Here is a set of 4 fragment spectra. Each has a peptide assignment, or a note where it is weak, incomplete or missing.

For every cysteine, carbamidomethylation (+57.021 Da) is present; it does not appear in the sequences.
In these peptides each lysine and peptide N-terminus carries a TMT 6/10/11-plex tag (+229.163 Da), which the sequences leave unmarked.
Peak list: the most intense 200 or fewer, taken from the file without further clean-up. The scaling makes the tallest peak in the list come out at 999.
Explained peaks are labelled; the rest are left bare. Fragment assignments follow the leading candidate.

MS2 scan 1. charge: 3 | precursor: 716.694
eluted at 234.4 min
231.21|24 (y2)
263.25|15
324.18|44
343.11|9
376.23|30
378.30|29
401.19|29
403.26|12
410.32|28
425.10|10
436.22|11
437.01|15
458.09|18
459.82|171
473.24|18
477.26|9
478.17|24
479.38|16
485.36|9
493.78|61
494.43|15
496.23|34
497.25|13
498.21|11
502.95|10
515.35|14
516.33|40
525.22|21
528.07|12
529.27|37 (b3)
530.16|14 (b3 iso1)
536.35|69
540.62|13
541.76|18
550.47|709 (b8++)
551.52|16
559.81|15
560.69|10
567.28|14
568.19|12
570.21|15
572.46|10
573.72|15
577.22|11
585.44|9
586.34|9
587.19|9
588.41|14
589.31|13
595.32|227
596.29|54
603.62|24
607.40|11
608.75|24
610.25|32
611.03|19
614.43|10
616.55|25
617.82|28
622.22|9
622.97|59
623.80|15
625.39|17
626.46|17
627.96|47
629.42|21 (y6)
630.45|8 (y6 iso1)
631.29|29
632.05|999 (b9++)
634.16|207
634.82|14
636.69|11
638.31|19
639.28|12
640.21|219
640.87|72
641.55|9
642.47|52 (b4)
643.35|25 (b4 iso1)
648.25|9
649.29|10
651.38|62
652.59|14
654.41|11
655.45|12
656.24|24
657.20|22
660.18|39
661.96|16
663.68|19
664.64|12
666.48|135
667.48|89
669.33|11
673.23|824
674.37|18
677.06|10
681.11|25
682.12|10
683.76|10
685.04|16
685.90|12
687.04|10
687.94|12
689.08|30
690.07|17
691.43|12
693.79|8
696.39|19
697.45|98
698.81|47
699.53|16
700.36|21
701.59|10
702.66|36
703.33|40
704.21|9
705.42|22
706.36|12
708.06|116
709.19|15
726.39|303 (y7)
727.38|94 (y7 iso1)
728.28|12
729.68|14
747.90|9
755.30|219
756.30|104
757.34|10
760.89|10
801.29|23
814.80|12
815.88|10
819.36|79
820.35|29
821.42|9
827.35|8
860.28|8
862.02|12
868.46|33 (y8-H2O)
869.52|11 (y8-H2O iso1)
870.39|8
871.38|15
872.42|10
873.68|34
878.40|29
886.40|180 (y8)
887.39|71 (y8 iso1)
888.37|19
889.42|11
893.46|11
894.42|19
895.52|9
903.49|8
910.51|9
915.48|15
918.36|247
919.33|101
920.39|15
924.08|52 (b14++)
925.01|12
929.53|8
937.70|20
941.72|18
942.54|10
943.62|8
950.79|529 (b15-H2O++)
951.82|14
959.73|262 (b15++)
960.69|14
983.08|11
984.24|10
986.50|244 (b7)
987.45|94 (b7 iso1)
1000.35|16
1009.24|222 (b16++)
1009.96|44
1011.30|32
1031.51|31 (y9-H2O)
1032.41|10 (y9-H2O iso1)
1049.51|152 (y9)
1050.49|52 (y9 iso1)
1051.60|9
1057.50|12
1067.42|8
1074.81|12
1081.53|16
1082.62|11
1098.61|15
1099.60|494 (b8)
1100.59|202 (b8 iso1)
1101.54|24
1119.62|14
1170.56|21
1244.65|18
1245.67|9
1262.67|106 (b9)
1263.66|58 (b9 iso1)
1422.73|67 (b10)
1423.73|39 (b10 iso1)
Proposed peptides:
1. EGILNDDIYCPPETAVL - 99%

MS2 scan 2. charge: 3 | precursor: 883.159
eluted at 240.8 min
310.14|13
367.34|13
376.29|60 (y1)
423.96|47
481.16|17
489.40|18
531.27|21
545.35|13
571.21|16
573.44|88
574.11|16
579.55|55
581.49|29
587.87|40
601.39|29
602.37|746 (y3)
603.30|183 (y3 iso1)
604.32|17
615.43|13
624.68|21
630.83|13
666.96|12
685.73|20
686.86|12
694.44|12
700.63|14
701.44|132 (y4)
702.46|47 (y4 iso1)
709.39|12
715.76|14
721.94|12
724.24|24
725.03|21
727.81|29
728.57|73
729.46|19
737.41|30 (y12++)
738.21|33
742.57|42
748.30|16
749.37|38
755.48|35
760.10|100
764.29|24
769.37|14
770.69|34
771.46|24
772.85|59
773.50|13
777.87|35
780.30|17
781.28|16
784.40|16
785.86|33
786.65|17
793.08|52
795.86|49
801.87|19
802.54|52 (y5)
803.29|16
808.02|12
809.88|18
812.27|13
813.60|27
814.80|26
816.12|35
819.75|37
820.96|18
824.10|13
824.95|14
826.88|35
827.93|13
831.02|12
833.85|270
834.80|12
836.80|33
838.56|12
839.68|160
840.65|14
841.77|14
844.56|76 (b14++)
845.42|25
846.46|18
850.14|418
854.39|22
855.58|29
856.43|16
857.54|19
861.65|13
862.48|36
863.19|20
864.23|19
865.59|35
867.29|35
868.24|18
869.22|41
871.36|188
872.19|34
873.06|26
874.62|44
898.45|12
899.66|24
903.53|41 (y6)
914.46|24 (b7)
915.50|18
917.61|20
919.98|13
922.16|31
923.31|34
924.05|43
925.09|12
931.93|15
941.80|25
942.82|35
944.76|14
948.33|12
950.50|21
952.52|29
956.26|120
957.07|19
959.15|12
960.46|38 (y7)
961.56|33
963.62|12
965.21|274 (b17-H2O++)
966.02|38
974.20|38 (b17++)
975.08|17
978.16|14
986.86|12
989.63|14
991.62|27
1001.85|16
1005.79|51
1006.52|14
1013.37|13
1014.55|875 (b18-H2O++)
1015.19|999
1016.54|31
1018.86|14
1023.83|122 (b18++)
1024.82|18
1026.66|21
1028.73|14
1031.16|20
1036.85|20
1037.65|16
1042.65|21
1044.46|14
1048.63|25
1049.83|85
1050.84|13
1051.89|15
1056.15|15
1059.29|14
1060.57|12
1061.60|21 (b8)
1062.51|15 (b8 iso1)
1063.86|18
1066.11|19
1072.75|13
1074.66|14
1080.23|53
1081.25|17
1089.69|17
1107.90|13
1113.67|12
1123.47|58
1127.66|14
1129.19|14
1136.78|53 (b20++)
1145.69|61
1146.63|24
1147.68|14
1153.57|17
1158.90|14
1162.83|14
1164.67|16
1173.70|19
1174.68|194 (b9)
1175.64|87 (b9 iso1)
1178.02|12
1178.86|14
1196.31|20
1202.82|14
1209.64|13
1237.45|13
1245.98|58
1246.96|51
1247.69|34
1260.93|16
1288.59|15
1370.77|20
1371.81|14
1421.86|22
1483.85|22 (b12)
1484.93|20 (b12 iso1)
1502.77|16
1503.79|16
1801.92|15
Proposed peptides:
1. VALNDGN(deam)FIPVLGFGTTVPEK - 55%
2. VALN(deam)DGNFIPVLGFGTTVPEK - 35%
The fragments leave the site open.

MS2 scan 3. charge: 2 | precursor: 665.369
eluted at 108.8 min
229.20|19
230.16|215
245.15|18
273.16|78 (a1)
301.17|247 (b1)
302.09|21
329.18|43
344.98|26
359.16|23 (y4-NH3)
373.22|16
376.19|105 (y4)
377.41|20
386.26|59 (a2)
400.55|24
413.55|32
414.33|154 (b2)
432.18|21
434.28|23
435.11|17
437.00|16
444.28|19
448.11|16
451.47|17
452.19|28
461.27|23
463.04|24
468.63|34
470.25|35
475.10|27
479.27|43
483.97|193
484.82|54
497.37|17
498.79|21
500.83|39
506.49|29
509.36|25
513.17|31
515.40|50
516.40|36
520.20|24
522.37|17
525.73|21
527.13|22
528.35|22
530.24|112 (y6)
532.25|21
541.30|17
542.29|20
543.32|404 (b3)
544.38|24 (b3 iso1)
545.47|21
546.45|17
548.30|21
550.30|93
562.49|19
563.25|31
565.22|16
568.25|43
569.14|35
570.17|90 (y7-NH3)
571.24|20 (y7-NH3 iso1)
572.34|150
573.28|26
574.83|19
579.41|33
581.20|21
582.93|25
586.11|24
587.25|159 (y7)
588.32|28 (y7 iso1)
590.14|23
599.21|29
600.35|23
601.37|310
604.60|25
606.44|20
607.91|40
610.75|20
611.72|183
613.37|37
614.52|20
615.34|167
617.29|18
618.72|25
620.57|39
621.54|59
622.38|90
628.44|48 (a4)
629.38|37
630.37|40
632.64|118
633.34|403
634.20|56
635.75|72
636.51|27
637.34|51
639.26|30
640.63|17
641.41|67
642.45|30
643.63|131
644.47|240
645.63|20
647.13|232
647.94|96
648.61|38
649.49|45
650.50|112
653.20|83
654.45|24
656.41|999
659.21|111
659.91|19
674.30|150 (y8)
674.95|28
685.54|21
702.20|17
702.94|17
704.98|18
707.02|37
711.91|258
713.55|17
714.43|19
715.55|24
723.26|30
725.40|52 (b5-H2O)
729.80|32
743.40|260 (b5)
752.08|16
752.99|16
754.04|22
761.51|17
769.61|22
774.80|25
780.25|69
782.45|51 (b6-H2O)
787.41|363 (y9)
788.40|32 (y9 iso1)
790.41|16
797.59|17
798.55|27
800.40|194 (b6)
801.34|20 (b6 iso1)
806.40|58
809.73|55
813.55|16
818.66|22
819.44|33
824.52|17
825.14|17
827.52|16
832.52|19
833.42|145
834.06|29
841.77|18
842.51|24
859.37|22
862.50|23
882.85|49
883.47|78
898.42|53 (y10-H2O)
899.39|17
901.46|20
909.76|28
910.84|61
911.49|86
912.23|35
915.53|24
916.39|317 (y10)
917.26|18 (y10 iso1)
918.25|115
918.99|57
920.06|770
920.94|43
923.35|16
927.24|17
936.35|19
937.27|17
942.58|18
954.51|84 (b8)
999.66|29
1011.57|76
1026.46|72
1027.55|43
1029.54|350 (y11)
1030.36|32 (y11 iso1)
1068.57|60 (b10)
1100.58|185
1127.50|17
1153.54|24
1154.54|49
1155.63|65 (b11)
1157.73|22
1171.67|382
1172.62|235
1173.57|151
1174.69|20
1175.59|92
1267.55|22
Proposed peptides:
1. AIELSGPGGGSR - 99%

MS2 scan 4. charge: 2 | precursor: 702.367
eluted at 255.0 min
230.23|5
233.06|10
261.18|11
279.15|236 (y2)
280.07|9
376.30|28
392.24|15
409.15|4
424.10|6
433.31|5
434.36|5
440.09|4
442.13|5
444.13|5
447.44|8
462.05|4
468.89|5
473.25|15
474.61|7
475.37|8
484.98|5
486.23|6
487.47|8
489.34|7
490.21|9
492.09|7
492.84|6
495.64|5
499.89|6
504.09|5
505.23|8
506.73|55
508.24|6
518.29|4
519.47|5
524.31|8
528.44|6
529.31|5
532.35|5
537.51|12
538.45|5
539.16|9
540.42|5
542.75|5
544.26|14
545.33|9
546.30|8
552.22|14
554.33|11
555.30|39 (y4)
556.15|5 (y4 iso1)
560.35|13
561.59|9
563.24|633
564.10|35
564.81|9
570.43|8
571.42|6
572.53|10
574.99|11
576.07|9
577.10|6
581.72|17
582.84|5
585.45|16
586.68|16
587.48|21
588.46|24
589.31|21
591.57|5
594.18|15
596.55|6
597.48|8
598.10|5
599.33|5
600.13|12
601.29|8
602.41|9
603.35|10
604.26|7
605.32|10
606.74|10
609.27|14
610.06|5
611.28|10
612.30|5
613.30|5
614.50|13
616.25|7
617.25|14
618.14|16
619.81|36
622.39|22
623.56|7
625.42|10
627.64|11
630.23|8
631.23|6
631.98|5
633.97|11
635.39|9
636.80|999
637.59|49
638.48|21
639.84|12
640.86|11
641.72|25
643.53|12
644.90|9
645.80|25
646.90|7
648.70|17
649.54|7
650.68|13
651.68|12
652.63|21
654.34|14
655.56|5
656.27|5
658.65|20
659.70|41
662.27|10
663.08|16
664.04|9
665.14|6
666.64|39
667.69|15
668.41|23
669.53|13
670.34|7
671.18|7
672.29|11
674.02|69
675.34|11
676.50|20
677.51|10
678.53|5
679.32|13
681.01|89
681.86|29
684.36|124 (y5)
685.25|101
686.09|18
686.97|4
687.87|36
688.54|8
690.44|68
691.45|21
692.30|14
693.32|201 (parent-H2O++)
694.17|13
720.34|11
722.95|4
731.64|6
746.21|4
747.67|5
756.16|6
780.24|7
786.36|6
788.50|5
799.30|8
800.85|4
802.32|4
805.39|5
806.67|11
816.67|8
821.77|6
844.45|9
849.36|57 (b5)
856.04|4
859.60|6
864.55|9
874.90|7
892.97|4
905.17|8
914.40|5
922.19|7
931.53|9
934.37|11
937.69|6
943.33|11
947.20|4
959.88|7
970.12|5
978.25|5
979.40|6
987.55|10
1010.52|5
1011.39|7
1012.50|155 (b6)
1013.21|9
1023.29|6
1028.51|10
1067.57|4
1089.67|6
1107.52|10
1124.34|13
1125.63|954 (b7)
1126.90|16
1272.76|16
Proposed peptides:
1. DFLDEYIFL - 99%

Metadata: Source species: Rattus norvegicus. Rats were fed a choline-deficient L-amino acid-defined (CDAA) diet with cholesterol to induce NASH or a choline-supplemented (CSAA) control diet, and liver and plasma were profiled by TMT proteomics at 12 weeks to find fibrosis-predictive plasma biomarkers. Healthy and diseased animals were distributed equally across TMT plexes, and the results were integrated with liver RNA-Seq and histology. Recorded for this sample: strain: Han Wistar (RjHan:WI); time: 12 weeks on diet; diet: CDAA and CSAA animals mixed in one TMT plex. The sample was digested using trypsin. Fragmentation: CID; instrument: Orbitrap Fusion Lumos. Fragment masses are of low resolution, good to about 0.5 m/z.